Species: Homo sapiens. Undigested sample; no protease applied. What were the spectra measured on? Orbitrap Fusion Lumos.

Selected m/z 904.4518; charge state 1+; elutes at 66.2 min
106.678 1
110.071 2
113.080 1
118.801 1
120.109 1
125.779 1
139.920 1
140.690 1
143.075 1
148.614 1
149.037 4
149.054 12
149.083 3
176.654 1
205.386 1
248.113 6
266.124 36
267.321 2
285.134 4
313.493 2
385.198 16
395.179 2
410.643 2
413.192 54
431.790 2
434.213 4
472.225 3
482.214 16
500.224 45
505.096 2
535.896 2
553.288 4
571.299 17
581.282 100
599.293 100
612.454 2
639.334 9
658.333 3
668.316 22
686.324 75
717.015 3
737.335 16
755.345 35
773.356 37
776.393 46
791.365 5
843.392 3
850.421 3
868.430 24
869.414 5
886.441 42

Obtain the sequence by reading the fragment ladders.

Precursor at m/z 904.4518 and 1+, hence neutral mass 903.445 Da.

The b-ion series, read from the N-terminus, with a start of 1.007 (one proton):
b 266.124: +265.117 = perhaps H + Q (order unknown)
b 413.192: +147.068 = F
b 500.224: +87.032 = S
b 599.293: +99.069 = V
b 686.324: +87.031 = S
b 773.356: +87.032 = S
Subtracting water and the last b ion from MH+: 113.09 = L/I

These steps get as far as {265.117}FSVSSL, leaving the gaps open. Mass does not tell L from I, so L stands for either.

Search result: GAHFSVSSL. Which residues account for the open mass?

265.117 Da is GAH, whose residues add up to 265.117.
Peptide mass: 903.445 Da (calculated).

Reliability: very high
What each peak is: 110.071 [H immonium], 266.124 [b3], 285.134 [internal-HF], 385.198 [a4], 395.179 [b4-18], 413.192 [b4], 482.214 [b5-18], 500.224 [b5], 571.299 [a6], 581.282 [b6-18], 599.293 [b6], 639.334 [y6], 658.333 [a7], 668.316 [b7-18], 686.324 [b7], 755.345 [b8-18], 773.356 [b8], 776.393 [y7], 886.441 [precursor-18]